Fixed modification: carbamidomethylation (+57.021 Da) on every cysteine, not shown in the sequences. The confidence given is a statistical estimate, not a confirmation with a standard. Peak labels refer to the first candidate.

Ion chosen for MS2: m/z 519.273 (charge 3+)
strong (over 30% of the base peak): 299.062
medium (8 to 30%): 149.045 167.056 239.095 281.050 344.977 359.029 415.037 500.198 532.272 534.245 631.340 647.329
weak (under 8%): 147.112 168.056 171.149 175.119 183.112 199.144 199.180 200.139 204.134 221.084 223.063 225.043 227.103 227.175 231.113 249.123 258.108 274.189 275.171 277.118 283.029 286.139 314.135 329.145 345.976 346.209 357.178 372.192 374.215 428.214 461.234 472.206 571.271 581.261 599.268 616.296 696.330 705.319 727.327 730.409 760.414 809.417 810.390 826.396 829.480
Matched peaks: 147.11 y(1) +K, 204.13 y(2) +G, 275.17 y(3) +A, 346.21 y(4) +A, 461.23 y(5) +D, 532.27 y(6) +A, 631.34 y(7) +V, 730.41 y(8) +V, 829.48 y(9) +V, 227.10 b(2) +PE, 314.14 b(3) +S, 500.20 b(5) +GE, 599.27 b(6) +V, 727.33 b(7) +Q, 826.40 b(8) +V, 581.26 b(6)-H2O, 286.14 a(3), 472.21 a(5), 571.27 a(6), 258.11 ADA internal, 329.15 ADAA internal, 357.18 EVQ internal
Peptide: PESGEVQVVVADAAGK [high, 99%]
Mods: none
Formula: C66H110N18O25
Share of listed intensity explained: 25%
Backbone bonds with an ion: 13 of 15
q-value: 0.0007
From protein: Protein translocase subunit SecD (secD, Q6MKZ2)
Residues: 93-108
Neutral mass: 1554.797 Da

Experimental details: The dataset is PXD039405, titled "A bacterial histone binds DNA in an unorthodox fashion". Digested with trypsin. Peptides were fragmented with HCD.